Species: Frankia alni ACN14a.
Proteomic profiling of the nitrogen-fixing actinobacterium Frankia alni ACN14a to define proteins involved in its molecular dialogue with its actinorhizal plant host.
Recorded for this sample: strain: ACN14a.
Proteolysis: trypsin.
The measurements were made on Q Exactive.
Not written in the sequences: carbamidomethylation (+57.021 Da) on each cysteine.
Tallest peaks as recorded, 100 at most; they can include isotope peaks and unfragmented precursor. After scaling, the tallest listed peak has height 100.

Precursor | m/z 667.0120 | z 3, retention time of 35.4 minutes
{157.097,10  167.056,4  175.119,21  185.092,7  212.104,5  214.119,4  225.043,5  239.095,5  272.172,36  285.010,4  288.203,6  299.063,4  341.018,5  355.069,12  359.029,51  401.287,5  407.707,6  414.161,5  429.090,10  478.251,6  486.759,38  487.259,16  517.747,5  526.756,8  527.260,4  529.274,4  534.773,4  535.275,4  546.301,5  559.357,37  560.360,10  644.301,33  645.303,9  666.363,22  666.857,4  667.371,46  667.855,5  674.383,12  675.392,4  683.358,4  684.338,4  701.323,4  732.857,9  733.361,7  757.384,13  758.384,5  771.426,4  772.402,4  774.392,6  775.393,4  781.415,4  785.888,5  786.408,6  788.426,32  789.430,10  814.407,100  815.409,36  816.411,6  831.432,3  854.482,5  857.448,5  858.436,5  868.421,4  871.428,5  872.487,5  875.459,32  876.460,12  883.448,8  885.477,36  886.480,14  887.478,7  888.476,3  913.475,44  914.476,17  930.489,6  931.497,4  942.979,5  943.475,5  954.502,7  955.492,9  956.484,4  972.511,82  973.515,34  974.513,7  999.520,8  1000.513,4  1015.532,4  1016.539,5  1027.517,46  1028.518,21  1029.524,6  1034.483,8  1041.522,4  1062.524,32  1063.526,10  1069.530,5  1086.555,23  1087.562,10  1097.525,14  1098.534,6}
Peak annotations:
| m/z | ion |
|---|---|
| 157.097 | int. GV |
| 175.119 | y(1) |
| 185.092 | int. PS |
| 212.104 | int. NP |
| 214.119 | int. VN |
| 288.203 | y(2) |
| 401.287 | y(3) |
| 407.707 | b(8)^2+ |
| 414.161 | int. PSND |
| 478.251 | y(9)-NH3^2+ |
| 486.759 | y(9)^2+ |
| 487.259 | y(9)^2+ 13C |
| 529.274 | b(5) |
| 534.773 | y(10)-H2O^2+ |
| 535.275 | y(10)-H2O^2+ 13C |
| 559.357 | y(5) |
| 560.360 | y(5) 13C |
| 644.301 | b(6) |
| 645.303 | b(6) 13C |
| 674.383 | y(6) |
| 675.392 | y(6) 13C |
| 757.384 | b(7) |
| 758.384 | b(7) 13C |
| 786.408 | a(8) |
| 788.426 | y(7) |
| 789.430 | y(7) 13C |
| 814.407 | b(8) |
| 815.409 | b(8) 13C |
| 816.411 | b(8) 13C2 |
| 857.448 | y(8)-H2O |
| 858.436 | y(8)-NH3 |
| 875.459 | y(8) |
| 876.460 | y(8) 13C |
| 885.477 | a(9) |
| 886.480 | a(9) 13C |
| 887.478 | a(9) 13C2 |
| 888.476 | a(9) 13C3 |
| 913.475 | b(9) |
| 914.476 | b(9) 13C |
| 954.502 | y(9)-H2O |
| 955.492 | y(9)-NH3 |
| 972.511 | y(9) |
| 973.515 | y(9) 13C |
| 974.513 | y(9) 13C2 |
| 999.520 | a(10) |
| 1027.517 | b(10) |
| 1028.518 | b(10) 13C |
| 1029.524 | b(10) 13C2 |
| 1069.530 | y(10)-NH3 |
| 1086.555 | y(10) |
| 1087.562 | y(10) 13C |
Peptide candidates:
- AVRDSDLGVNPSNDGTIIR, probability 99%
Modified residues: none; Formula: C82H139N27O31; Calculated mass: 1998.0130 Da; Bond coverage: 13 of 18; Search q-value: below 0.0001; Protein match: Ribosome-recycling factor (frr, Q0RDQ6); Residues: 81-99; Organism: Frankia alni; Observed mass: 1998.014 Da; Residues whose order the peaks leave open: A1-S5, G15-T16